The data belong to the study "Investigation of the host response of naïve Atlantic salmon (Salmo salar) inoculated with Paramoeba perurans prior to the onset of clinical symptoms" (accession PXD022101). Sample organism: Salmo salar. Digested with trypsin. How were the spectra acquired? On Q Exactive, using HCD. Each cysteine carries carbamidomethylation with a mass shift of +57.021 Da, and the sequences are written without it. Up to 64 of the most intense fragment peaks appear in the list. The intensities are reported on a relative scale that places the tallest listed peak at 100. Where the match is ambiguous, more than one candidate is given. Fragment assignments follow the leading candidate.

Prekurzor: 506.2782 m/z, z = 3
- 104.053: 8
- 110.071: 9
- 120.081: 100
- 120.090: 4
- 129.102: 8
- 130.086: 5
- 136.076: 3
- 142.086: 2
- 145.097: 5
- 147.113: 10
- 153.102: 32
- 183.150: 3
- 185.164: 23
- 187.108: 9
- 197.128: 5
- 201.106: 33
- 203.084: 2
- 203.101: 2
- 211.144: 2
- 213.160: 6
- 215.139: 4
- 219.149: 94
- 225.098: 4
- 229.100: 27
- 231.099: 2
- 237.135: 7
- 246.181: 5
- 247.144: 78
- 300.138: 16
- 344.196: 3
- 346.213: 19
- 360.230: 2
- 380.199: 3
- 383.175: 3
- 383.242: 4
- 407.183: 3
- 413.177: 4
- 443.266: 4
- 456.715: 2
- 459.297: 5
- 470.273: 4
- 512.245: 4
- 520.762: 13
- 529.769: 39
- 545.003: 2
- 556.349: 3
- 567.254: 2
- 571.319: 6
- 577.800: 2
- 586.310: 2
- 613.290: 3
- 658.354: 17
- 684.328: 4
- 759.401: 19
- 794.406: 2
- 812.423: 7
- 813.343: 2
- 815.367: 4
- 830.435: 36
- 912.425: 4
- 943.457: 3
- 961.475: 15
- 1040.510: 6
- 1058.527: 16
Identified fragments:
m/z 147.113: y1 +K
m/z 246.181: y2 +V
m/z 383.242: y3 +H
m/z 470.273: y4 +S
m/z 571.319: y5 +T
m/z 658.354: y6 +S
m/z 759.401: y7 +T
m/z 380.199: y7++
m/z 830.435: y8 +A
m/z 961.475: y9 +M
m/z 1058.527: y10 +P
m/z 529.769: y10++
m/z 586.310: y11++ +I
m/z 247.144: b2 +VF
m/z 346.213: b3 +V
m/z 459.297: b4 +I
m/z 556.349: b5 +P
m/z 129.102: y1-H2O
m/z 130.086: y1-NH3
m/z 812.423: y8-H2O
m/z 943.457: y9-H2O
m/z 1040.510: y10-H2O
m/z 520.762: y10-H2O++
m/z 577.800: y11-NH3++
m/z 219.149: a2
m/z 183.150: internal IP-CO
m/z 185.164: internal VI-CO
m/z 201.106: internal PM-CO
m/z 203.084: internal MA
m/z 211.144: internal IP
m/z 213.160: internal VI
m/z 225.098: internal SH
m/z 229.100: internal PM
m/z 237.135: internal HV
m/z 300.138: internal PMA
m/z 360.230: internal FVI
m/z 413.177: internal STSH
m/z 104.053: imm M
m/z 110.071: imm H
m/z 120.081: imm F
Proposed sequence: VFVIPMATSTSHVK (99%)
Modified residues: none; Error: +0.5 ppm; Explained intensity: 86%; Observed mass: 1515.813 Da; Residues whose order the peaks leave open: V1-F2